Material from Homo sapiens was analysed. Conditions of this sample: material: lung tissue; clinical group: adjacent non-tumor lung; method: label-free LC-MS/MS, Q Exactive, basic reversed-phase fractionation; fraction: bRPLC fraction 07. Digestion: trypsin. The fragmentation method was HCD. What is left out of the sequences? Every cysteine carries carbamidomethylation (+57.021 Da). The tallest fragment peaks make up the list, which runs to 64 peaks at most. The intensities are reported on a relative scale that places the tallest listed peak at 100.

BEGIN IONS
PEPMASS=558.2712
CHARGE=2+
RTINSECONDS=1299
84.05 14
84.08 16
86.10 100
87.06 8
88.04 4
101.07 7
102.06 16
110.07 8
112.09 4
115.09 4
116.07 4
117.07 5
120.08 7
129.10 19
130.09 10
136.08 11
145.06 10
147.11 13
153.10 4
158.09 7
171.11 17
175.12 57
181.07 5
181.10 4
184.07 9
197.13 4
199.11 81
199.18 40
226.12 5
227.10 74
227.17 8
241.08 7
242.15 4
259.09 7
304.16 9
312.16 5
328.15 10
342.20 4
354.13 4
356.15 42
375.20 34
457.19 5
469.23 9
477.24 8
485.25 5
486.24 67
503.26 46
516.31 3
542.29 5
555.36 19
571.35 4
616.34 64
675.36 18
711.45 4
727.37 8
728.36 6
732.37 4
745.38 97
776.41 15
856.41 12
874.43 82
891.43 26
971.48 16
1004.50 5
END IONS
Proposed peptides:
1. [+43.0058]-TPEELQAER, 0.99
Mass error: +2.1 ppm; Explained intensity: 73%; Backbone bonds with an ion: 8 of 8; Organism: Homo sapiens; Order not shown by the fragments: none
What each peak is:
86.10: L/I immonium
745.38: y6
874.43: y7
199.11: internal-PE-CO
227.10: internal-PE
486.24: y8^2
616.34: y5
175.12: y1
503.26: y4
356.15: internal-PEE
375.20: y3
971.48: y8
102.06: E immonium
84.05: E-H2O immonium
856.41: y7-H2O
145.06: b1
469.23: internal-PEEL
304.16: y2
477.24: y8-H2O^2
727.37: y6-H2O
101.07: Q immonium
158.09: y1-NH3
241.08: internal-EE-H2O
259.09: internal-EE
728.36: y6-NH3
117.07: a1
485.25: y4-H2O
112.09: R-NH3 immonium
242.15: internal-LQ